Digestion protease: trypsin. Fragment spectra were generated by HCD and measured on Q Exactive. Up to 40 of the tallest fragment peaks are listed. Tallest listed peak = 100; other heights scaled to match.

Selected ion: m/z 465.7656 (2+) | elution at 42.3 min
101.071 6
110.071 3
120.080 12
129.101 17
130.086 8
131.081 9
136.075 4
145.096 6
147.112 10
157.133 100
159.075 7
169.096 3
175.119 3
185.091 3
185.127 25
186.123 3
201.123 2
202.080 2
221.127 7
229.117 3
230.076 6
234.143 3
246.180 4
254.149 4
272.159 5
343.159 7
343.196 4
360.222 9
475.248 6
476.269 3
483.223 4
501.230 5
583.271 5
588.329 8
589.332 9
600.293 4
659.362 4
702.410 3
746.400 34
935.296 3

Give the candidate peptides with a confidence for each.
AISALDNVK [near certain]

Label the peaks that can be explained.
129.101 y1-H2O | 130.086 y1-NH3 | 131.081 int. SA-CO | 147.112 y1 | 157.133 a2 | 159.075 int. SA | 185.127 b2 | 201.123 int. IS | 202.080 int. DN-CO | 229.117 int. LD | 230.076 int. DN | 246.180 y2 | 254.149 b3-H2O | 272.159 b3 | 343.159 int. LDN | 343.196 b4 | 360.222 y3 | 475.248 y4 | 588.329 y5 | 659.362 y6 | 746.400 y7

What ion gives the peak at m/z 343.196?
The signal at m/z 343.196 is annotated b4: the first 4 residues (AISA), charge 1+.

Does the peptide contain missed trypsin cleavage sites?
Missed sites: 0.

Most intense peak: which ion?
For m/z 157.133, the assignment is a2: the first 2 residues (AI), charge 1+, minus CO.